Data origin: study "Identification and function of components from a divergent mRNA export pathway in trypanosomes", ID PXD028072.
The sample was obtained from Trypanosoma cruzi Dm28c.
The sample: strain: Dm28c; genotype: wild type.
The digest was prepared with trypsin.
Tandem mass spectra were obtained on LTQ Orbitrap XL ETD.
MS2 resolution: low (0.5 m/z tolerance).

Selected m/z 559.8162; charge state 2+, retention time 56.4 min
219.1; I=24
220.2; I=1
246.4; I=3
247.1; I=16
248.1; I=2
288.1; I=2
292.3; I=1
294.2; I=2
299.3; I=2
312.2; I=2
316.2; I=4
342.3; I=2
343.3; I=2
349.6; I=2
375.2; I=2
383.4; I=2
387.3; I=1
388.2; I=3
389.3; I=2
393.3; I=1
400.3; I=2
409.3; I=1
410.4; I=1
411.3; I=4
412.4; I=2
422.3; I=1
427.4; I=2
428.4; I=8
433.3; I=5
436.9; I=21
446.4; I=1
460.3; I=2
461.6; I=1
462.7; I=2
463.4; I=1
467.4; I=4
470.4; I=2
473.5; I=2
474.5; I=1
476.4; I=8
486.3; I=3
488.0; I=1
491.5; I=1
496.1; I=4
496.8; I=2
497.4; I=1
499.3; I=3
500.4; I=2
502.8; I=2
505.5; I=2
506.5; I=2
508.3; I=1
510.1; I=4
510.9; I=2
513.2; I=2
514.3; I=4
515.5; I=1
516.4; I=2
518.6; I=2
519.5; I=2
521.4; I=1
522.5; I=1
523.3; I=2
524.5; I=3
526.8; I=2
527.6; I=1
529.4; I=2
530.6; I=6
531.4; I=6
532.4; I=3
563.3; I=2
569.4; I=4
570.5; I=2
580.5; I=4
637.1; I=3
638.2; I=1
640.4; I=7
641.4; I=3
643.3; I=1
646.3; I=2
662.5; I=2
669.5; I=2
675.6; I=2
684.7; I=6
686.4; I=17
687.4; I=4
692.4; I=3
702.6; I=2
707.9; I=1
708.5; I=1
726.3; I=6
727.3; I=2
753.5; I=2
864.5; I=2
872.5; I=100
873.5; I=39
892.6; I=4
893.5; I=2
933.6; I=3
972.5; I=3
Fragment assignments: 219.1 (a2), 247.1 (b2), 433.3 (b3), 436.9 (y7^2+), 460.3 (y4), 486.3 (y8^2+), 686.4 (y6), 687.4 (y6 13C), 872.5 (y7), 972.5 (b8)
Peptide: FVWEPTLVK [95%]
Modified residues: none
Formula: C56H83N11O13
Precursor mass error: +0.6 ppm
Explained intensity: 43%
Bonds covered: 5 of 8
Organism: Trypanosoma cruzi
Order not shown by the fragments: E4-P5, T6-V8